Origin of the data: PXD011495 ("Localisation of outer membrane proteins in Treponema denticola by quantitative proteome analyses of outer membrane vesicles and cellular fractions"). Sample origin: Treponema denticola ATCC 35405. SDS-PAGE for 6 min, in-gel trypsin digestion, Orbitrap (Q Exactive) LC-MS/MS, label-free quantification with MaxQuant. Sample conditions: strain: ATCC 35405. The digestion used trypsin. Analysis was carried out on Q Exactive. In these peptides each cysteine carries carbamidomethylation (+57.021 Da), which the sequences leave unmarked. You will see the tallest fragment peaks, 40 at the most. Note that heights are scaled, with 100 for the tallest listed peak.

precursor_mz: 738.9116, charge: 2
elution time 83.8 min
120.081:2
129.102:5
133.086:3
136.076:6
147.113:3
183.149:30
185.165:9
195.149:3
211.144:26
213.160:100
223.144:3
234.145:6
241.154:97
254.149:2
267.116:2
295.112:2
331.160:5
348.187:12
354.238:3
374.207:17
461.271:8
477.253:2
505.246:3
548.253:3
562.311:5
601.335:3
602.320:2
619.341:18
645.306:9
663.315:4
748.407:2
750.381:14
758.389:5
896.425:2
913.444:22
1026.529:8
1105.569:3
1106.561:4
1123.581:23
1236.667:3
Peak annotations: y1 = 147.113, y2 = 234.145, y3 = 348.187, y4 = 461.271, y6 = 619.341, y7 = 750.381, y8 = 913.444, y9 = 1026.529, y10 = 1123.581, y11 = 1236.667, b2 = 241.154, b3 = 354.238, y1-H2O = 129.102, y3-NH3 = 331.160, y6-H2O = 601.335, y6-NH3 = 602.320, y8-NH3 = 896.425, y10-H2O = 1105.569, y10-NH3 = 1106.561, b2-H2O = 223.144, a2 = 213.160, int IP-CO = 183.149, int IP = 211.144, int YM-CO = 267.116, int YM = 295.112, int PLY = 374.207, int PLYM = 505.246, int PLYMGT = 663.315, immonium Y = 136.076
Sequence: [+42.0106]-VVIPLYMGTLNSK (confidence 85%)
Formula: C68H113N15O19S; Calculated mass: 1475.8058 Da; Explained intensity: 91%; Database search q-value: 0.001; Organism: Treponema denticola; Neutral mass: 1475.809 Da; Order not shown by the fragments: V1-V2, G8-T9